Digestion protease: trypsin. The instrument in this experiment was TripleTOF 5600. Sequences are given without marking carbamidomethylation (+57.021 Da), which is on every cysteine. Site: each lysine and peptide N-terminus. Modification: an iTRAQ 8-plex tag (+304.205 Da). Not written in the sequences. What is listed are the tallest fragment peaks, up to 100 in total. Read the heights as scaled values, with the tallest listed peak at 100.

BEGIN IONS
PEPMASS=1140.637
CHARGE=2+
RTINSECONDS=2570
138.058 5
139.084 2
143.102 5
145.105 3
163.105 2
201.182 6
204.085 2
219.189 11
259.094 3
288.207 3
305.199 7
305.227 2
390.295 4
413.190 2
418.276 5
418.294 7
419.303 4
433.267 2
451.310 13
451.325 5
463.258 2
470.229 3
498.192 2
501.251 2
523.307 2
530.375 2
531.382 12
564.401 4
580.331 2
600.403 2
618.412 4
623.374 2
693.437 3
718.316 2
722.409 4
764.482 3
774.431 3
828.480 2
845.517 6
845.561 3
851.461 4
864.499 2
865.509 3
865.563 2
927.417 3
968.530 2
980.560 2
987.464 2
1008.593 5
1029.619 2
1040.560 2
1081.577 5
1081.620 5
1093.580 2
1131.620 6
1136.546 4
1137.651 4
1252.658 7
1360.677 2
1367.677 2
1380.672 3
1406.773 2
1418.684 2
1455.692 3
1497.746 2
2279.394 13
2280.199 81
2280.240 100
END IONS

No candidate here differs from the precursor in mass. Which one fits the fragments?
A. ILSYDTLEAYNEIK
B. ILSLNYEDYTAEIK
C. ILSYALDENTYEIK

ILSLNYEDYTAEIK, option B.

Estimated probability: 99%
Marked peaks: a1 390.295 | b1 418.294 | y1 451.325 | b2 531.382 | y2 564.401 | b3-H2O 600.403 | b3 618.412 | y3 693.437 | y4 764.482 | b6 1008.593 | parent-H2O 2+ 1131.620 | b7 1137.651 | b8 1252.658 | y9-NH3 1418.684 | parent 2280.240